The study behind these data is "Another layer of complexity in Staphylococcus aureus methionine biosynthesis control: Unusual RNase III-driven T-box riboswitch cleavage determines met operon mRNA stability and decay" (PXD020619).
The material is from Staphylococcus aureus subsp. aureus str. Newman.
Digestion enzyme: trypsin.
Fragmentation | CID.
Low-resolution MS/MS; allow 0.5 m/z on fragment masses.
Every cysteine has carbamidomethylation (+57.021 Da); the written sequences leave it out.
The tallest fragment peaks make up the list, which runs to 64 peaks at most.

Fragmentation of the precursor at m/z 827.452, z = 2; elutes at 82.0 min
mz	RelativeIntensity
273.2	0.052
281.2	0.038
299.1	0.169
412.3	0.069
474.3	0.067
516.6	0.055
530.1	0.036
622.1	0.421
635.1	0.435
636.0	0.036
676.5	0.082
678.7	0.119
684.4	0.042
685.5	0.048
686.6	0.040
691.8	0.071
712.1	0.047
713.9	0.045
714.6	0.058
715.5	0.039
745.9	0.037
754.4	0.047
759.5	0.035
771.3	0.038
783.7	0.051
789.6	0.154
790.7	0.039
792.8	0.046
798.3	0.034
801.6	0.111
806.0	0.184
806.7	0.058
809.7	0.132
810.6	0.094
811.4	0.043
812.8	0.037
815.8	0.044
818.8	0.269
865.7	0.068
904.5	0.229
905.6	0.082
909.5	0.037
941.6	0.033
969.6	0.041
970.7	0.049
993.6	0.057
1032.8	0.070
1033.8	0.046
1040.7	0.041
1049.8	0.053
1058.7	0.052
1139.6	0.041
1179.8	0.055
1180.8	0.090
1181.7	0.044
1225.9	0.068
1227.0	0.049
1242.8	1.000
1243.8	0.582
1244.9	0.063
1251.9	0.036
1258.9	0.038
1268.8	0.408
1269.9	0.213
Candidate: [Delta:H(2)C(2)]-NSAIPLKDLTNTNAR (prob. 85%)
Matched intensity: 51%
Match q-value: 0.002
From protein: 2,3,4,5-tetrahydropyridine-2,6-dicarboxylate N-acetyltransferase (dapH, A6QGU8)
Protein positions: 80-94
Organism: Staphylococcus aureus
Order not fixed by the main ion series: N1-A3, P5-L6, T10-R15
Assignments: y11 1242.8, y11 iso1 1243.8, y11^2 622.1, prec-H2O^2 818.8, y8 904.5, b3 299.1, y7 789.6, y12^2 678.7, y8 iso1 905.6, y6 676.5, y9 1032.8, b4 412.3, b8 865.7, y11-NH3 1225.9, y11-NH3 iso1 1227.0, y9 iso1 1033.8, y7 iso1 790.7, b3-H2O 281.2